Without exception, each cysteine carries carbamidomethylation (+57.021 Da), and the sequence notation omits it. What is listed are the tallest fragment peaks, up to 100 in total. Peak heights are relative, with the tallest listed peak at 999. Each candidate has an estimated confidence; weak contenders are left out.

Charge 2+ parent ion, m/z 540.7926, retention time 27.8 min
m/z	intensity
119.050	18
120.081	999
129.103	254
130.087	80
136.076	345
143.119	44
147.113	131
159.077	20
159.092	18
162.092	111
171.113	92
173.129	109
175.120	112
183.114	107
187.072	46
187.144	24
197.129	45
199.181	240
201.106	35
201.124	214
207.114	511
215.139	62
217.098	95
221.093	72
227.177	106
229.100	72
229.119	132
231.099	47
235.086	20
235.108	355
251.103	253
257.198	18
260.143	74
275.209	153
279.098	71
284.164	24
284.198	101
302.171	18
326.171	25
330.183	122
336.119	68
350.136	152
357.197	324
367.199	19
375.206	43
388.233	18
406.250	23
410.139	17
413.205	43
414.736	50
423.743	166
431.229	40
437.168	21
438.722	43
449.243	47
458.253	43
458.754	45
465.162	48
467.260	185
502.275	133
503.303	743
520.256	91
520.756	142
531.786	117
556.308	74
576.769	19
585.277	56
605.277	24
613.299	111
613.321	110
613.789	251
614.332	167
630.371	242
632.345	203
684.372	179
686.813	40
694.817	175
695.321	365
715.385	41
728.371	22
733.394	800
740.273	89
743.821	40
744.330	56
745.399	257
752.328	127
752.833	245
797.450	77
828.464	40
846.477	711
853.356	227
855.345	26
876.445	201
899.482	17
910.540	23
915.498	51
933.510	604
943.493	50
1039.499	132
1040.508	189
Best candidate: FSLTEPMKK [very high]
PTMs: none | Elemental formula: C49H81N11O14S | Monoisotopic mass: 1079.5685 Da | Share of listed intensity explained: 57%
Fragment matches: 147.11 -> y1, 275.21 -> y2, 406.25 -> y3, 503.30 -> y4, 632.35 -> y5, 733.39 -> y6, 367.20 -> y6++, 846.48 -> y7, 423.74 -> y7++, 933.51 -> y8, 467.26 -> y8++, 235.11 -> b2, 449.24 -> b4, 129.10 -> y1-H2O, 130.09 -> y1-NH3, 257.20 -> y2-H2O, 614.33 -> y5-H2O, 715.39 -> y6-H2O, 828.46 -> y7-H2O, 414.74 -> y7-H2O++, 915.50 -> y8-H2O, 458.25 -> y8-H2O++, 217.10 -> b2-H2O, 330.18 -> b3-H2O, 431.23 -> b4-H2O, 207.11 -> a2, 531.79 -> parent-H2O++, 173.13 -> internal-SL-CO, 183.11 -> internal-SL-H2O, 187.14 -> internal-LT-CO, 197.13 -> internal-LT-H2O, 201.11 -> internal-PM-CO, 201.12 -> internal-SL, 215.14 -> internal-LT, 229.10 -> internal-PM, 231.10 -> internal-TE, 260.14 -> internal-MK, 302.17 -> internal-SLT, 357.20 -> internal-PMK, 120.08 -> F immonium, 458.75 -> y8-H2O++ 13C

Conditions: Taxonomy: Homo sapiens. Spectra were acquired by HCD fragmentation.